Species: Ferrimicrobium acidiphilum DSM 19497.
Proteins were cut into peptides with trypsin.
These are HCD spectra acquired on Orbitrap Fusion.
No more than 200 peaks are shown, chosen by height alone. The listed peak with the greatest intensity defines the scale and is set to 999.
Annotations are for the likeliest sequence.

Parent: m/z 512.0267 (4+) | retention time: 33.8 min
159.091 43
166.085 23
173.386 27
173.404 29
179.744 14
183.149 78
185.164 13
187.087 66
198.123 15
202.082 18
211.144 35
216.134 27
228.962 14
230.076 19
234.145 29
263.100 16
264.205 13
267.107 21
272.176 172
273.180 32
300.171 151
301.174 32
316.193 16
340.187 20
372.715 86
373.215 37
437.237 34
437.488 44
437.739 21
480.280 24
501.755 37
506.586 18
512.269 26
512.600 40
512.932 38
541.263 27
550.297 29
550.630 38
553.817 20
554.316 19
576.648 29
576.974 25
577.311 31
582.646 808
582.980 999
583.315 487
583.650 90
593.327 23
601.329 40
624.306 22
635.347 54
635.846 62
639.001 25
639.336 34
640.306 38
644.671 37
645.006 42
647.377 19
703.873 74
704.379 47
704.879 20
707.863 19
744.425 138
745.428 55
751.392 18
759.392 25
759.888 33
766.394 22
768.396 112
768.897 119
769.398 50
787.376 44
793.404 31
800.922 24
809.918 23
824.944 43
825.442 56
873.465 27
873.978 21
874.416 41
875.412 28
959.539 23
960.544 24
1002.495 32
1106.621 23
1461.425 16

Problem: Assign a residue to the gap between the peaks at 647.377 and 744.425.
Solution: Observed 97.048, residue mass 97.053, matched to proline (P).

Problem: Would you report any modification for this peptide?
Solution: No reportable modification.

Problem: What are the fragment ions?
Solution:
ion	m/z
y2	234.145
y6	647.377
y7	744.425
y7++	372.715
y9++	480.280
y10	1106.621
y10++	553.817
y11++	635.347
y12++	703.873
y13++	768.396
y14++	824.944
y14+++	550.297
y15++	873.465
y15+++	582.646
y15++++	437.237
y16+++	644.671
b2	300.171
y2-H2O	216.134
y13-H2O++	759.392
y13-NH3++	759.888
a2	272.176
PI-CO internal	183.149
PI internal	211.144
EH internal	267.107
PIE internal	340.187
PIEHY internal	640.306
PIEHYF internal	787.376
imm(W)	159.091
a2 isotope	273.180
b2 isotope	301.174
y7++ isotope	373.215
y15++++ isotope	437.488
y15++++ 2nd isotope	437.739
y14+++ isotope	550.630
y10++ isotope	554.316
y15+++ isotope	582.980
y15+++ 2nd isotope	583.315
y15+++ 3rd isotope	583.650
y11++ isotope	635.846
y16+++ isotope	645.006
y12++ isotope	704.379
y12++ 2nd isotope	704.879
y7 isotope	745.428
y13++ isotope	768.897
y13++ 2nd isotope	769.398
y14++ isotope	825.442

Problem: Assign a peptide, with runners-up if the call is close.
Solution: LWPIEHYFSKPQVSVSK
Match confidence: 99%